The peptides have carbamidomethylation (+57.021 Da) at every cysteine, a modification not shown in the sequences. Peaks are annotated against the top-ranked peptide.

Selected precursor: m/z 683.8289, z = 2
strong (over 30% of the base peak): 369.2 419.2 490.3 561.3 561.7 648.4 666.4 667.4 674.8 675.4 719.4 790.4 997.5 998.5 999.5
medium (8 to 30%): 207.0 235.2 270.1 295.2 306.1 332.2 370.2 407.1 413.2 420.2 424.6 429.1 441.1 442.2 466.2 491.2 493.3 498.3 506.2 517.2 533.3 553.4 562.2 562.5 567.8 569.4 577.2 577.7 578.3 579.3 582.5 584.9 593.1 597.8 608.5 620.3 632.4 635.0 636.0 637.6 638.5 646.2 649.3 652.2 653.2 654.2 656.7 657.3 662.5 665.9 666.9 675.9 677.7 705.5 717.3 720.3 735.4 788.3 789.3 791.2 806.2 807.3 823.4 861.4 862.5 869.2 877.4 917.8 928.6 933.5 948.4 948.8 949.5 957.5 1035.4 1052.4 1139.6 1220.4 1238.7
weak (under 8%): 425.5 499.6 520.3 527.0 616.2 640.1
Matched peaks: 332.2 = y4, 419.2 = y5, 490.3 = y6, 561.3 = y7, 632.4 = y8, 719.4 = y9, 790.4 = y10, 861.4 = y11, 235.2 = b2, 306.1 = b3, 506.2 = b5, 577.2 = b6, 648.4 = b7, 735.4 = b8, 877.4 = b10, 948.4 = b11, 1035.4 = b12, 717.3 = b8-H2O, 207.0 = a2, 620.3 = a7, 674.8 = precursor-H2O++, 420.2 = y5 isotope, 491.2 = y6 isotope, 649.3 = b7 isotope, 720.3 = y9 isotope, 862.5 = y11 isotope
Proposed sequence: YAAEAAASAAASGGAK
How sure: confident
PTMs: none | Precursor error: -6.7 ppm | Matched intensity: 35% | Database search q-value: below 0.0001 | Taxon: Prymnesium parvum | Precursor neutral mass: 1365.643 Da | Residues the ladder does not order: Y1-A2, E4-A5, G13-K16

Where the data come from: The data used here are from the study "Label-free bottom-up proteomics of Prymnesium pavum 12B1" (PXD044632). Taxon: Prymnesium parvum. Sample conditions: strain: 12B1; material: lyophilized cell pellet; extract: tryptic peptides (urea/SDS lysate). The protein sample was treated with trypsin for digestion. Mass spectrometer Orbitrap Fusion, fragmentation CID. Fragment m/z values are accurate only to about 0.5.